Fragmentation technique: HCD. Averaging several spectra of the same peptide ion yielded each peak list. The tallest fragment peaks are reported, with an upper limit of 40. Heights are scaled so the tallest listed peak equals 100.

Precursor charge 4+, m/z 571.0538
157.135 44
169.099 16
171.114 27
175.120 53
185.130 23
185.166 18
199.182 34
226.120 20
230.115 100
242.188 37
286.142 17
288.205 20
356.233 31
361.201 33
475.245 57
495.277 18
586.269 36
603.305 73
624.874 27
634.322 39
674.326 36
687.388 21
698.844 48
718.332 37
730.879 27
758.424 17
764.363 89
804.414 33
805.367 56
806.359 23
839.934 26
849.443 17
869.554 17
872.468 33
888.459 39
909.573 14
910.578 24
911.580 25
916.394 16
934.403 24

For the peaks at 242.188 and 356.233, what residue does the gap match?
The gap amounts to 114.045; the matching residue is asparagine (N) at residue mass 114.043.

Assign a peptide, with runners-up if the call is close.
- LKNPPQSLKELVESDQNWR [99%]

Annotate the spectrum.
y4 (603.305), y3 (475.245), y6 (805.367), y1 (175.120), y5 (718.332), b2 (242.188), y2 (361.201), b3 (356.233), b11²⁺ (624.874), y7 (934.403), y6 M+1 (806.359), y7-H2O (916.394)

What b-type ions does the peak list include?
b2, b3 and b11.

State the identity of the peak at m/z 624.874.
The peak at m/z 624.874 is b11²⁺: the first 11 residues (LKNPPQSLKEL), charge 2+.

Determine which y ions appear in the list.
y1, y2, y3, y4, y5, y6 and y7.